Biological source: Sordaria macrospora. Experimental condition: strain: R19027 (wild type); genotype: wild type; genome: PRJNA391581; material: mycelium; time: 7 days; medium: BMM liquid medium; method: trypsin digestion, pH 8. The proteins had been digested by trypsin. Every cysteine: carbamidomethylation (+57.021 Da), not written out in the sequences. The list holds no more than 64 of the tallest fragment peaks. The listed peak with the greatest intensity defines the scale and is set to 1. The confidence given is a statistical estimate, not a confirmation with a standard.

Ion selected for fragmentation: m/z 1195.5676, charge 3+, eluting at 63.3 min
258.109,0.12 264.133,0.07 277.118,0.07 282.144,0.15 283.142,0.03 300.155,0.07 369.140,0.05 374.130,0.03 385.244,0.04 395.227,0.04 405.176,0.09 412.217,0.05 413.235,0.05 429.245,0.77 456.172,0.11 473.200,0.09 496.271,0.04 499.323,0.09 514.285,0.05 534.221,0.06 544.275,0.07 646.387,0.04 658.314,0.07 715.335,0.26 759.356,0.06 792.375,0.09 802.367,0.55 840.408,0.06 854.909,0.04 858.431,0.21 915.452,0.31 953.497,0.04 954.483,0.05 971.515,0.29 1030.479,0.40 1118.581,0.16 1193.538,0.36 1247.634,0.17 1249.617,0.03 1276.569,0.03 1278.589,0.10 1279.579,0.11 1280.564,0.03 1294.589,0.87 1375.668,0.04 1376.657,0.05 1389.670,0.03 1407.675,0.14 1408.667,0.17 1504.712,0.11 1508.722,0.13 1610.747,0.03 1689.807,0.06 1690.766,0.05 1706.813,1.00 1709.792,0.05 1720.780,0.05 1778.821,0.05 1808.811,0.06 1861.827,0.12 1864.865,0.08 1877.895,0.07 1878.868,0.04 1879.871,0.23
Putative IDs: {"GDSNVKGTVIFEQESESAPTTITYDISGNDPNAK": "99%"}
Modifications: none
Molecular formula: C152H238N40O60
Theoretical neutral mass: 3583.6802 Da
Share of listed intensity explained: 83%
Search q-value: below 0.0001
Source protein: Superoxide dismutase [Cu-Zn] (SMACR_05035, A0A8S9A5J0)
Residues: 10-43
Taxon: Sordaria macrospora
Order not shown by the fragments: G1-N4, K6-G7, S15-A18, P19-T20, G28-N29, P31-K34
Ion assignments: 429.245 (y4), 544.275 (y5), 715.335 (y7), 802.367 (y8), 915.452 (y9), 1030.479 (y10), 1193.538 (y11), 1294.589 (y12), 1407.675 (y13), 1508.722 (y14), 1706.813 (y16), 374.130 (b4), 473.200 (b5), 658.314 (b7), 759.356 (b8), 858.431 (b9), 971.515 (b10), 1118.581 (b11), 1247.634 (b12), 1375.668 (b13), 1504.712 (b14), 1878.868 (b18), 412.217 (y4-NH3), 1276.569 (y12-H2O), 1389.670 (y13-H2O), 1689.807 (y16-NH3), 456.172 (b5-NH3), 953.497 (b10-H2O), 954.483 (b10-NH3), 1861.827 (b18-NH3), 258.109 (int EQ), 277.118 (int FE), 282.144 (int PTT-H2O), 283.142 (int PNA), 300.155 (int PTT), 405.176 (int FEQ), 413.235 (int PTTI), 514.285 (int PTTIT), 534.221 (int FEQE), 1408.667 (y13 13C)